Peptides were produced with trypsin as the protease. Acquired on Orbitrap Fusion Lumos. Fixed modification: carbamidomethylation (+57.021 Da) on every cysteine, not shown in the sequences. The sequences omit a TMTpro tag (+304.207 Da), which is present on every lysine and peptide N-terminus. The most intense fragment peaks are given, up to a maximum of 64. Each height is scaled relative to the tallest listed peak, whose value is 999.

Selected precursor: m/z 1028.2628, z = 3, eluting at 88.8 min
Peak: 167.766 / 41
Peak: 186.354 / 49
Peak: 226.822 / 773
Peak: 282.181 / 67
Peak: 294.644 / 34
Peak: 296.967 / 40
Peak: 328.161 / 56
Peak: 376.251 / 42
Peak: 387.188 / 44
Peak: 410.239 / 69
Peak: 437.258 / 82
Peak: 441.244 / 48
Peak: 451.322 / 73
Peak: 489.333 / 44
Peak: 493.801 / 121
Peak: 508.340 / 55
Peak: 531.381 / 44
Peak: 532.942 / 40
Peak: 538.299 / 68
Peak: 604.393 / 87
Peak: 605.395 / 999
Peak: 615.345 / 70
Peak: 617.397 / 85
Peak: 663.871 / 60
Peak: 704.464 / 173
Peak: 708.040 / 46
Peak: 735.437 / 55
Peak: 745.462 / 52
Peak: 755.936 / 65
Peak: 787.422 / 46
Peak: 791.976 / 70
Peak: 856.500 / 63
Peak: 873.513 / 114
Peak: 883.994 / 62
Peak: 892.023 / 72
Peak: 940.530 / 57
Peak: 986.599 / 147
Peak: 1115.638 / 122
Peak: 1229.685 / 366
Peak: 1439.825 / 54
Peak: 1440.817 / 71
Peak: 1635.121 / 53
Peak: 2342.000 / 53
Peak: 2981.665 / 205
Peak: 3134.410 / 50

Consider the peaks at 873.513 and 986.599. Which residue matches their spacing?
The spacing comes out at 113.086. That corresponds to leucine or isoleucine (L/I), residue mass 113.084.

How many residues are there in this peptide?
Number of residues: 23.

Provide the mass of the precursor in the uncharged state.
Computed: 3081.767 Da. Method: (m/z − 1.00728) × 3.

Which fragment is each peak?
internal PLA 282.181 | internal AQQ 328.161 | b1 376.251 | internal LSGE 387.188 | internal PLAQ 410.239 | internal LAQQ 441.244 | y1 451.322 | b2 489.333 | y7-NH3(2+) 493.801 | y2 508.340 | internal PLAQQ 538.299 | y3 605.395 | b3 617.397 | y4 704.464 | b4 745.462 | b5 873.513 | b6 986.599 | b7 1115.638 | b8 1229.685 | b10 1439.825 | b10 13C 1440.817

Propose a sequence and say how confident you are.
AIQQQIENPLAQQILSGELVPGK 99%